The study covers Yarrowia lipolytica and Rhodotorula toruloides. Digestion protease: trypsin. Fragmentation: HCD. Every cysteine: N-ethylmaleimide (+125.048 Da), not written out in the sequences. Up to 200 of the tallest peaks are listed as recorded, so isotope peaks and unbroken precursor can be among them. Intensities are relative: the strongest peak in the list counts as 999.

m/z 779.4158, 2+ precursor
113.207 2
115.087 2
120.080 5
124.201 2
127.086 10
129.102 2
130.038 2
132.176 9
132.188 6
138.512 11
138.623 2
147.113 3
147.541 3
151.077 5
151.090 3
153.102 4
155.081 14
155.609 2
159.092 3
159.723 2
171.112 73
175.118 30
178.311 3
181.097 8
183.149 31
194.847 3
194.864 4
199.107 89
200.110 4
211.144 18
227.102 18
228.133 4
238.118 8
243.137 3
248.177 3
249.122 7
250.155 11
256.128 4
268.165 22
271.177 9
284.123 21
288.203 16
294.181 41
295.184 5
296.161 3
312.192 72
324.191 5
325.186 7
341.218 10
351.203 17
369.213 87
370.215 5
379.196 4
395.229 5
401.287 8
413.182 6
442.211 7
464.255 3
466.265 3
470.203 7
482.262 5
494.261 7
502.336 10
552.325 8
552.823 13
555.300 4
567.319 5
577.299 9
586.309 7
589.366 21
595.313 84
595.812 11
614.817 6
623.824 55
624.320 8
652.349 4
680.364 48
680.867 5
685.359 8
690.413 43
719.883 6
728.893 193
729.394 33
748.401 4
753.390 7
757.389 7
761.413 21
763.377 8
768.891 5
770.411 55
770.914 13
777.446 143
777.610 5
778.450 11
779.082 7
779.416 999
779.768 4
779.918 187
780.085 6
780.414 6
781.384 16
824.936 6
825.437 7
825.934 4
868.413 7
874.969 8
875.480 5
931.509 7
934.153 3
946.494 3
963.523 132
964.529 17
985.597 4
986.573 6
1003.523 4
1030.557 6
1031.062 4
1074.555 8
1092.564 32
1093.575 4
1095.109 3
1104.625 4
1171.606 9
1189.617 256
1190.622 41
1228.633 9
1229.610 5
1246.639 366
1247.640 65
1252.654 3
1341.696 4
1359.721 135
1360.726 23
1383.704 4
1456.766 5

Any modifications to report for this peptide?
Modifications to report: none.

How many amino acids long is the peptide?
14 residues.

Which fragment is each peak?
| m/z | ion |
|---|---|
| 175.118 | y1 |
| 288.203 | y2 |
| 401.287 | y3 |
| 502.336 | y4 |
| 589.366 | y5 |
| 690.413 | y6 |
| 777.446 | y7 |
| 963.523 | y8 |
| 482.262 | y8^2 |
| 1092.564 | y9 |
| 1189.617 | y10 |
| 1246.639 | y11 |
| 623.824 | y11^2 |
| 1359.721 | y12 |
| 680.364 | y12^2 |
| 1456.766 | y13 |
| 728.893 | y13^2 |
| 199.107 | b2 |
| 312.192 | b3 |
| 369.213 | b4 |
| 466.265 | b5 |
| 595.313 | b6 |
| 781.384 | b7 |
| 868.413 | b8 |
| 1383.704 | b13 |
| 271.177 | y2-NH3 |
| 946.494 | y8-NH3 |
| 1074.555 | y9-H2O |
| 1171.606 | y10-H2O |
| 586.309 | y10-H2O^2 |
| 1228.633 | y11-H2O |
| 1229.610 | y11-NH3 |
| 614.817 | y11-H2O^2 |
| 719.883 | y13-H2O^2 |
| 181.097 | b2-H2O |
| 294.181 | b3-H2O |
| 351.203 | b4-H2O |
| 577.299 | b6-H2O |
| 763.377 | b7-H2O |
| 171.112 | a2 |
| 341.218 | a4 |
| 753.390 | a7 |
| 770.411 | prec-H2O^2 |
| 779.416 | prec^2 |
| 127.086 | int. GP-CO |
| 155.081 | int. GP |
| 183.149 | int. PL-CO |
| 211.144 | int. PL |
| 227.102 | int. PE |
| 268.165 | int. PLG |
| 284.123 | int. GPE |
| 413.182 | int. PEW |
| 470.203 | int. GPEW |
| 494.261 | int. PLGPE |
| 159.092 | immonium W |
| 200.110 | b2+i |
| 295.184 | b3-H2O+i |
| 370.215 | b4+i |
| 680.867 | y12^2+i |
| 729.394 | y13^2+i |
| 770.914 | prec-H2O^2+i |
| 778.450 | y7+i |
| 779.918 | prec^2+i |
| 780.414 | prec^2+2i |
| 964.529 | y8+i |
| 1093.575 | y9+i |
| 1190.622 | y10+i |
| 1247.640 | y11+i |
| 1360.726 | y12+i |

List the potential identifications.
TPLGPEWSTSTILR, probability 99%

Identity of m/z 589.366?
The peak at m/z 589.366 is y5: the last 5 residues (STILR), charge 1+.

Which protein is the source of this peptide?
U3 small nucleolar RNA-associated protein 14 (Rt10032_c09g3889, A0A511KHM1, Rhodotorula toruloides), residues 1050 to 1063; it is shared, with other genes numbering 2.